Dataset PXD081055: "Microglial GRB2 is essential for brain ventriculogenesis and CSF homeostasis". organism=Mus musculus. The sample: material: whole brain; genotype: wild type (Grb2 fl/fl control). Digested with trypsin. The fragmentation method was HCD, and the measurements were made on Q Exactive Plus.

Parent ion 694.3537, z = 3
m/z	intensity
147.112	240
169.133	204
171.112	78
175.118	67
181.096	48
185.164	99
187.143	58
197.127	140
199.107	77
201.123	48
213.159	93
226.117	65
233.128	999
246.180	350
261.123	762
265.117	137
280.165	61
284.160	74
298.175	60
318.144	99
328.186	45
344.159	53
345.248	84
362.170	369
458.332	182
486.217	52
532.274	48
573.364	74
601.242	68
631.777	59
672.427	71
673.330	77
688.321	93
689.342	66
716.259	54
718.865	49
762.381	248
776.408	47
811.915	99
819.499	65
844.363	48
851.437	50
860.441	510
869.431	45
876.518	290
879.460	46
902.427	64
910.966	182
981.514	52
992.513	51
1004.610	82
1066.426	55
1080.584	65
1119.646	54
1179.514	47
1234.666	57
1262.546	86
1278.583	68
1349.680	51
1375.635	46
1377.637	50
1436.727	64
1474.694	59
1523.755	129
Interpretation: PYTPVSSDDDKGFVDLVVK [confident]
PTMs: none | Formula: C94H145N21O32 | Monoisotopic mass: 2080.0365 Da | Precursor error: +1.4 ppm | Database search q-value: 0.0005 | From protein: NADH-cytochrome b5 reductase 3 (Cyb5r3, Q9DCN2) | Measured neutral mass: 2080.039 Da
Labelled peaks: y1+ 147.112; int PV-CO 169.133; int TP-CO 171.112; int TP-H2O 181.096; int LV-CO 185.164; int PV 197.127; int TP 199.107; int LV 213.159; a2+ 233.128; y2+ 246.180; b2+ 261.123; int YT 265.117; int TPV-H2O 280.165; int PVS 284.160; int TPV 298.175; int VDL 328.186; b3-H2O+ 344.159; y3+ 345.248; b3+ 362.170; y4+ 458.332; int PVSSD 486.217; y5+ 573.364; int PVSSDD 601.242; b12++ 631.777; y6+ 672.427; y13++ 718.865; y14++ 762.381; y15++ 811.915; y7+ 819.499; y16-H2O++ 851.437; y16++ 860.441; y8+ 876.518; y17++ 910.966; y9+ 1004.610; y10+ 1119.646; y11+ 1234.666; b12+ 1262.546; y12+ 1349.680; y13+ 1436.727; y14+ 1523.755